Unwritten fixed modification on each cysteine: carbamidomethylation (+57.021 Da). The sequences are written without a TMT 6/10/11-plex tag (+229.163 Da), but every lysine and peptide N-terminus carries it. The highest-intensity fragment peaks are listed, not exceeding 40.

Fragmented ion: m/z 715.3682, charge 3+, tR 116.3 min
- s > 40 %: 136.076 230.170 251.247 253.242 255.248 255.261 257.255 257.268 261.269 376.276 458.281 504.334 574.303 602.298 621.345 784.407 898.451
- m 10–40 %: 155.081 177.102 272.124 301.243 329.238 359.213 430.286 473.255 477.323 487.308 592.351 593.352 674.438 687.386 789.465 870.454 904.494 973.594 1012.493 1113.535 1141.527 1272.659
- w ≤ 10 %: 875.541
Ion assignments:
m/z 376.276: y1
m/z 504.334: y2
m/z 674.438: y4
m/z 789.465: y5
m/z 904.494: y6
m/z 329.238: b1
m/z 458.281: b2
m/z 621.345: b3
m/z 784.407: b4
m/z 898.451: b5
m/z 1012.493: b6
m/z 1141.527: b7
m/z 487.308: y2-NH3
m/z 301.243: a1
m/z 430.286: a2
m/z 593.352: a3
m/z 870.454: a5
m/z 1113.535: a7
m/z 136.076: immonium Y
m/z 230.170: tag ion
Peptide candidates:
1) VEYYNNEVDDGLQK - 99%
Cleavages seen: 12 of 13; Source protein: Anoctamin (MGAL_10B083711, A0A8B6EG45); Residues: 458-471; Precursor neutral mass: 2143.083 Da

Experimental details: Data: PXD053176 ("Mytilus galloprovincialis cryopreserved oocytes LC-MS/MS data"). This one is from Mytilus galloprovincialis. Sample details: material: oocytes; multiplexed conditions: seawater control, DMSO 1.5 M, ethylene glycol 1.5 M, each cryoprotectant with flash freezing or monitored slow freezing; fraction: 3. The sample was digested using trypsin. Instrument for these spectra: LTQ Orbitrap Elite.